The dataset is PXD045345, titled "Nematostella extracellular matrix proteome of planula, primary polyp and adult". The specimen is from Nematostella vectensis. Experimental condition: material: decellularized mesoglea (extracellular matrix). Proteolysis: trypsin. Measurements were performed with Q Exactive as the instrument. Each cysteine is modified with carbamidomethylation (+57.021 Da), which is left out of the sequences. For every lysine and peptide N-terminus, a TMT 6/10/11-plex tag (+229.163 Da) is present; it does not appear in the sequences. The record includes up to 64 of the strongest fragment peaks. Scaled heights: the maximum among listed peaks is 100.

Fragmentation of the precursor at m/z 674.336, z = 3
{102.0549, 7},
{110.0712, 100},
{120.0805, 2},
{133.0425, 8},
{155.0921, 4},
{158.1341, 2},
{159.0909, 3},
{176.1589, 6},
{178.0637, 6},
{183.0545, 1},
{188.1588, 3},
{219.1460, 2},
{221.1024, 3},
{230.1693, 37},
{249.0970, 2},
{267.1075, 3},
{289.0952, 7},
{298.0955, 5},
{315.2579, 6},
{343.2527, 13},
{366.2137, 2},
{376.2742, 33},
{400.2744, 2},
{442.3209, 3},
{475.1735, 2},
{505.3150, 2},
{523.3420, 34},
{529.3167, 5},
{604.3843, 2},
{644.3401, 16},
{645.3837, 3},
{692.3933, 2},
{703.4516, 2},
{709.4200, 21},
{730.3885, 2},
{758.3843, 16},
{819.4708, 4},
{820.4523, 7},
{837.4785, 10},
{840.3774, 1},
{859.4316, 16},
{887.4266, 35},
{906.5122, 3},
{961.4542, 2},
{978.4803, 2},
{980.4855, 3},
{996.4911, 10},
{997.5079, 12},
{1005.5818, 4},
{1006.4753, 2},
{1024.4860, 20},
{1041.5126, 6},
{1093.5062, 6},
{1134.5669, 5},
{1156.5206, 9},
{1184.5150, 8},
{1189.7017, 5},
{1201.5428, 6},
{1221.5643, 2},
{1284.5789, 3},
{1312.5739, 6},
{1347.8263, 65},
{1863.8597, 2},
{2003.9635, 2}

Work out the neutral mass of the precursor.
The value is 2019.986 Da, the product of (m/z − 1.00728) and 3.

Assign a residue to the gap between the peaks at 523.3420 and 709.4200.
With a residue mass of 186.0793, tryptophan (W) matches the gap of 186.0780.

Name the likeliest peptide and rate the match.
LGEDNEHCQWFK (near certain, 99%)

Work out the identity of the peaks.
{"y1": 376.2742, "y2": 523.3420, "y3": 709.4200, "y4": 837.4785, "y5": 997.5079, "y6": 1134.5669, "b1": 343.2527, "b2": 400.2744, "b3": 529.3167, "b4": 644.3401, "b5": 758.3843, "b6": 887.4266, "b7": 1024.4860, "b8": 1184.5150, "b9": 1312.5739, "y3-NH3": 692.3933, "y4-H2O": 819.4708, "y4-NH3": 820.4523, "y5-NH3": 980.4855, "b7-H2O": 1006.4753, "a1": 315.2579, "a5": 730.3885, "a6": 859.4316, "a7": 996.4911, "a8": 1156.5206, "a9": 1284.5789, "int EH-H2O": 249.0970, "int EH": 267.1075, "int CQ": 289.0952, "int HC": 298.0955, "int CQW": 475.1735, "immonium E": 102.0549, "immonium H": 110.0712, "immonium F": 120.0805, "immonium C(cam)": 133.0425, "immonium W": 159.0909, "intact tag": 230.1693}